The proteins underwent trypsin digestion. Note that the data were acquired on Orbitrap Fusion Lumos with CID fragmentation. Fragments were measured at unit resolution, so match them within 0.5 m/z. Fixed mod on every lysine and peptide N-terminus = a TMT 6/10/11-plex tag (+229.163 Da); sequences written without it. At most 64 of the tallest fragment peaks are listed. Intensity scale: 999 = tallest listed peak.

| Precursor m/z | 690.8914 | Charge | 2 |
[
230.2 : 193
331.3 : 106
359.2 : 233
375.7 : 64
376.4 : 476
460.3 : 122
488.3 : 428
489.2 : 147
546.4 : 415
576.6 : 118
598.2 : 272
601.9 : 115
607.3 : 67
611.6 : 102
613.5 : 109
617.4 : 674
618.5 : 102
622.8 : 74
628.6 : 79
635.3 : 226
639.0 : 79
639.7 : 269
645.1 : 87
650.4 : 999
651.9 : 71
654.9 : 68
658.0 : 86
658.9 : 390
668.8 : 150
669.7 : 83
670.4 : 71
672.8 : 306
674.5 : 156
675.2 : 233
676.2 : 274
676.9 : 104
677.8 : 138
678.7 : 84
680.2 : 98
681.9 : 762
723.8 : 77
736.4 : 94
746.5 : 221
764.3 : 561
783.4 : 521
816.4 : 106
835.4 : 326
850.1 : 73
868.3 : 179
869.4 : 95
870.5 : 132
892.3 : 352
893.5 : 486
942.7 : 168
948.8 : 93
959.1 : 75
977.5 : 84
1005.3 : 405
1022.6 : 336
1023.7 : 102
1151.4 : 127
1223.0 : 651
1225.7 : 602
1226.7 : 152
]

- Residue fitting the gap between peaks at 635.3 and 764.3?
  That is a gap of 129.0, so it matches glutamate (E) (residue mass 129.0).

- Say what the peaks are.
  376.4 (y1), 546.4 (y3), 617.4 (y4), 746.5 (y5), 893.5 (y6), 1022.6 (y7), 359.2 (b1), 488.3 (b2), 635.3 (b3), 764.3 (b4), 835.4 (b5), 892.3 (b6), 1005.3 (b7), 331.3 (a1), 460.3 (a2), 607.3 (a3), 977.5 (a7), 681.9 (parent-H2O(2+)), 618.5 (y4 iso1), 1023.7 (y7 iso1)

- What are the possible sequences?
  EEFEAGIK
Assignment confidence: 0.99

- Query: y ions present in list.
  y1, y3, y4, y5, y6 and y7.

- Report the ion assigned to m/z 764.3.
  m/z 764.3 is labelled b4, which refers to the first 4 residues (EEFE), charge 1+.